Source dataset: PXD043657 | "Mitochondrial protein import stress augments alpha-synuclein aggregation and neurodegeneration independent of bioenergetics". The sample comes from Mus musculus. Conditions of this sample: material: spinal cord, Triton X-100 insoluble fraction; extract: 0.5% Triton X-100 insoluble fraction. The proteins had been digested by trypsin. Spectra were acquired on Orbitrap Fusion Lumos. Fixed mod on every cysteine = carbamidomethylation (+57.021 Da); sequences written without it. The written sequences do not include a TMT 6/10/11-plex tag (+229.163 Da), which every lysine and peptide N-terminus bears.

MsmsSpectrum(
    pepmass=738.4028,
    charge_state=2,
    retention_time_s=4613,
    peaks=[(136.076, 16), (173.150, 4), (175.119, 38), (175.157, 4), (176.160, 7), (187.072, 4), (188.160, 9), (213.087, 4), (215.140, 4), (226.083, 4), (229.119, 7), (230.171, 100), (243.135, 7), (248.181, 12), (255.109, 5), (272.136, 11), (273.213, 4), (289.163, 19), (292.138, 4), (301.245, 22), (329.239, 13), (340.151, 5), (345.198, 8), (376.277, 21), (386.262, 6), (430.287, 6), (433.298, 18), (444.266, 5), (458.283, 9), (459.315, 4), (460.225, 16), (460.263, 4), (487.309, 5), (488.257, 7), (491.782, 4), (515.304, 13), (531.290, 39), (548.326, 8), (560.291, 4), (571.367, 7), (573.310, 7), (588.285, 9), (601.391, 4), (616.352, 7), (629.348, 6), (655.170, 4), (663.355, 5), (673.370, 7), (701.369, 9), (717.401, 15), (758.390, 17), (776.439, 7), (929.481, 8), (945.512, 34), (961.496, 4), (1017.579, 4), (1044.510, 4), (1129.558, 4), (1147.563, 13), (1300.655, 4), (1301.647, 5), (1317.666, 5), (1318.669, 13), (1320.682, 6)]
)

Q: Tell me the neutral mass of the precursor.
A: Multiplying (m/z − 1.00728) by 2 gives a neutral mass of 1474.791 Da.

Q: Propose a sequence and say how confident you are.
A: VGETTIDLENR
Assignment confidence: 99%

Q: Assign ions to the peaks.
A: 175.12 -> y(1) | 289.16 -> y(2) | 531.29 -> y(4) | 961.50 -> y(8) | 1147.56 -> y(10) | 329.24 -> b(1) | 386.26 -> b(2) | 515.30 -> b(3) | 616.35 -> b(4) | 717.40 -> b(5) | 945.51 -> b(7) | 272.14 -> y(2)-NH3 | 1129.56 -> y(10)-H2O | 301.25 -> a(1) | 487.31 -> a(3) | 230.17 -> tag ion
Apparently also in the isolation window: DDQLLDDGK, 2+, precursor 738.90. Ions: 376.28 -> y(1) | 433.30 -> y(2) | 460.23 -> b(2) | 548.33 -> y(3) | 588.29 -> b(3) | 663.36 -> y(4) | 701.37 -> b(4) | 776.44 -> y(5) | 929.48 -> b(6) | 1017.58 -> y(7) | 1044.51 -> b(7)